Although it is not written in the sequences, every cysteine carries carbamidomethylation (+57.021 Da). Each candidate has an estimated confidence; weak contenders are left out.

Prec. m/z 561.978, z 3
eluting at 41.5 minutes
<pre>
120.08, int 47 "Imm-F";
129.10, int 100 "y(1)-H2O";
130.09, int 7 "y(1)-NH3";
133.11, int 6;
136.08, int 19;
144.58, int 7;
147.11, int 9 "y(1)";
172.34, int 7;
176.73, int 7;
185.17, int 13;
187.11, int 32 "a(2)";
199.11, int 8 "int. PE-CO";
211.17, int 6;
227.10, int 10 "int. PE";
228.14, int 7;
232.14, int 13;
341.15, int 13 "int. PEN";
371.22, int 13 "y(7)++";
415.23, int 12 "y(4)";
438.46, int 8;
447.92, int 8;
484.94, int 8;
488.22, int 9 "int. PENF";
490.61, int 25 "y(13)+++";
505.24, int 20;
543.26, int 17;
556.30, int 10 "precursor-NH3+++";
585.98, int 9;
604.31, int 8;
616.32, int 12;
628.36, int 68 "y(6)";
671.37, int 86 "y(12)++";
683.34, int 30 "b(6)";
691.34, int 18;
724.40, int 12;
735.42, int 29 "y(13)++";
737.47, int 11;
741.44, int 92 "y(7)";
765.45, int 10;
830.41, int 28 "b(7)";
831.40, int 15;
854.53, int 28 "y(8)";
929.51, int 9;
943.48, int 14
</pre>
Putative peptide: DVKPENFLIGRPGNK - very high, 99%
Molecular formula: C75H122N22O22 | Intensity explained: 71% | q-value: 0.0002 | Residues whose order the peaks leave open: D1-V2, P4-N6, G10-R11, P12-N14

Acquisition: This sample is of Homo sapiens origin. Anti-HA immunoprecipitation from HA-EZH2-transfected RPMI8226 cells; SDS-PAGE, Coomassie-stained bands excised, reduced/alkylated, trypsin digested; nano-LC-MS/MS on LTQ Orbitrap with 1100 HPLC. Recorded for this sample: strain: RPMI8226; material: myeloma cell line immunoprecipitate; genotype: transfected with HA-EZH2 plasmid; treatment: anti-HA immunoprecipitation (bait HA-EZH2); extract: anti-HA immunoprecipitate, SDS-PAGE gel band, trypsin digest. Digestion protease: trypsin. Instrument: LTQ Orbitrap, HCD.